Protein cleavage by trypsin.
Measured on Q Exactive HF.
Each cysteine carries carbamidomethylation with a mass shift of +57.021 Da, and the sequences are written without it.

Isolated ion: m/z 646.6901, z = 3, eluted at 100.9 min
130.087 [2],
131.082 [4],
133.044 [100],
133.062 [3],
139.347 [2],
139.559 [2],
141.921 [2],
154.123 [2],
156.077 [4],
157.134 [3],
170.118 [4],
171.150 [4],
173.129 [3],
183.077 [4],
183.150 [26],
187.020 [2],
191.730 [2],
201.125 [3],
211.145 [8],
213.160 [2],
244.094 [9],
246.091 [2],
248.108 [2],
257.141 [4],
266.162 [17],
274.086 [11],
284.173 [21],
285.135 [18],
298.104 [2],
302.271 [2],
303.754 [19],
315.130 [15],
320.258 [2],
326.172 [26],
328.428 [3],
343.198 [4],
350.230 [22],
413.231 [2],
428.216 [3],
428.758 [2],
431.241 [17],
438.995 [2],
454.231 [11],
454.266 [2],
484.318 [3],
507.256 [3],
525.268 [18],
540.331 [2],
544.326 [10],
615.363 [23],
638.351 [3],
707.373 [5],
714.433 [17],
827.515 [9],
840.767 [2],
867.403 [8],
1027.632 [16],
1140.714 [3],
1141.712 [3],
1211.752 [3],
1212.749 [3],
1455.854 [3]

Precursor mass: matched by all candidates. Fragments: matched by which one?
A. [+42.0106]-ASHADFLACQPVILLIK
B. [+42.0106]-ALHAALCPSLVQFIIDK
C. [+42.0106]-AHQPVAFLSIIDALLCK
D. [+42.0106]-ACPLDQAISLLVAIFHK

D fits best.

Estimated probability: 0.99
Peak identities: 284.173 y2; 431.241 y3; 544.326 y4; 615.363 y5; 714.433 y6; 827.515 y7; 1027.632 y9; 1140.714 y10; 1211.752 y11; 274.086 b2; 130.087 y1-NH3; 266.162 y2-H2O; 413.231 y3-H2O; 246.091 a2; 315.130 int(DQA); 326.172 int(PLD); 428.216 int(LDQA); 454.231 int(PLDQ); 525.268 int(PLDQA); 638.351 int(PLDQAI); 133.044 C(cam) immonium; 1141.712 y10 iso1; 1212.749 y11 iso1